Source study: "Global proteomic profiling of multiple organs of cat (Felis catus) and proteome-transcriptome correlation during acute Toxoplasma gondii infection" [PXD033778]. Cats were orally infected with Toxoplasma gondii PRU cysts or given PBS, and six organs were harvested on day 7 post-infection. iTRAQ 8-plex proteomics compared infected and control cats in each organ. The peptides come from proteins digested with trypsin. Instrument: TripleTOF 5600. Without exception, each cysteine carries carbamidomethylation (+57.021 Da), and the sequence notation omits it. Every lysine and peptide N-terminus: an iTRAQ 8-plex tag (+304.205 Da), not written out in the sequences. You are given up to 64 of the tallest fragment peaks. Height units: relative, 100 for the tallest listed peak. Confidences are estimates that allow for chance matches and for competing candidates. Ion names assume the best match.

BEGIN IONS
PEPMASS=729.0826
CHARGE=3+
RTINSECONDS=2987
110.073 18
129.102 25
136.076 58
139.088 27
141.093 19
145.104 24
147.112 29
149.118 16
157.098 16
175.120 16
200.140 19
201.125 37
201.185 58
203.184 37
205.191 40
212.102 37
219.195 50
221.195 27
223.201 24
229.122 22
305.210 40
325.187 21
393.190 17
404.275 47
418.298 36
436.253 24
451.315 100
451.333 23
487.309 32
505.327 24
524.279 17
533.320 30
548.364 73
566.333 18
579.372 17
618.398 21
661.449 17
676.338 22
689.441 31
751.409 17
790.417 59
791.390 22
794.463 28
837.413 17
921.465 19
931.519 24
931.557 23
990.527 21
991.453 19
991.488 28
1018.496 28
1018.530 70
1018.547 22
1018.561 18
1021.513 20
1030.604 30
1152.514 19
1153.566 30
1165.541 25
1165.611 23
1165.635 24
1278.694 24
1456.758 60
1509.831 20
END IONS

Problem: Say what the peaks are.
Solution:
451.315: y1
579.372: y2
794.463: y4
418.298: b1
533.320: b2
790.417: b4
1018.530: b6
1165.611: b7
1278.694: b8
505.327: a2
305.210: intact tag

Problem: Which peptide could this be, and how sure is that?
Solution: LDQELDFILSQQK (prob. 0.99)